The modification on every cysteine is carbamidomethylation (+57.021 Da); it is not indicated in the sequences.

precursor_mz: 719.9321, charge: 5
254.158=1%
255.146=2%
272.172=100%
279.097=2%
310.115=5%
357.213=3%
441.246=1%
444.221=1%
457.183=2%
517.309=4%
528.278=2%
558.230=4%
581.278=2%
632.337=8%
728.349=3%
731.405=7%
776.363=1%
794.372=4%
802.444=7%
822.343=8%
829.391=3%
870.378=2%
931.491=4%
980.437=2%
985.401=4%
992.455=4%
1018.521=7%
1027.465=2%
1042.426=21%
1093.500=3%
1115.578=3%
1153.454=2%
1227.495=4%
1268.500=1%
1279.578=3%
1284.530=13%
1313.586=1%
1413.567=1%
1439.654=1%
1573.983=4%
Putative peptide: EIYDKYGEEGLKGGPTSSEGGQGYTYTFHGDPR (prob. 0.90)
Theoretical neutral mass: 3594.6175 Da | Precursor error: +1.8 ppm | Matched intensity: 54% | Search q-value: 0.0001 | Neutral mass: 3594.624 Da | Order not fixed by the main ion series: E1-P15, T16-Q22, G23-Y24, G30-D31, P32-R33
Assignments: y2 +PR (272.17), y4 +GD (444.22), y5 +H (581.28), y6 +F (728.35), y7 +T (829.39), y8 +Y (992.46), y9 +T (1093.50), y11 +GY (1313.59), y18++ (980.44), y2-NH3 (255.15), b6-H2O (794.37), b11-H2O (1279.58), internal YD (279.10), internal HGD (310.12), internal FHGD (457.18)

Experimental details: Sample: Schistosoma mansoni. Sample details: material: esophageal fragment; time: adult, 45 days after mouse infection. Cleaved with trypsin.